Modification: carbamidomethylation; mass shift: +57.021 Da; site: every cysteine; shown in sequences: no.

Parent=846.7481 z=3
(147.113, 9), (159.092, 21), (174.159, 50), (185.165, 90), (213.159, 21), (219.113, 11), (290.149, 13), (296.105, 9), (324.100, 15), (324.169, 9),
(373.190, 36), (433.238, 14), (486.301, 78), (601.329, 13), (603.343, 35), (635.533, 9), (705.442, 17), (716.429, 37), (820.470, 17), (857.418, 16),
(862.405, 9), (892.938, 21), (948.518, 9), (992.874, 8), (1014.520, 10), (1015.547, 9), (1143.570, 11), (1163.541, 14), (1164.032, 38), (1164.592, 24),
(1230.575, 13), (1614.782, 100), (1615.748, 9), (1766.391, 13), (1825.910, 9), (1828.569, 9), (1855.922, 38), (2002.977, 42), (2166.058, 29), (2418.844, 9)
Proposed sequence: VICYFAAVGASQQEGGAEVDPNKK [confident, 99%]
Modifications: only the fixed ones; Calculated monoisotopic mass: 2537.2220 Da; Intensity explained: 61%; Bonds covered: 12 of 23; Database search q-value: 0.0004; From protein: Myosin-4 (unc-54, P02566); Residues: 187-210; Precursor neutral mass: 2537.222 Da; Residues the ladder does not order: V1-I2, G9-Q13, G15-V19, P21-K23
Fragment assignments: 147.113 [y1]; 185.165 [a2]; 213.159 [b2]; 219.113 [internal-FA]; 290.149 [internal-FAA]; 296.105 [internal-CY-CO]; 324.100 [internal-CY]; 373.190 [b3]; 486.301 [y4]; 601.329 [y5]; 857.418 [y17²⁺]; 892.938 [y18²⁺]; 1014.520 [y10]; 1143.570 [y11]; 1163.541 [y22²⁺]; 1614.782 [y16]; 1855.922 [y19]; 2002.977 [y20]; 2166.058 [y21]

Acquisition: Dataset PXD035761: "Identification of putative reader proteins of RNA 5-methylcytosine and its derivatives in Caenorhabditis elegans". Sample species: Caenorhabditis elegans. Protease for the digest: trypsin. These spectra were measured on Q Exactive. Fragments with a clear isotope pattern were recalculated as singly charged ions.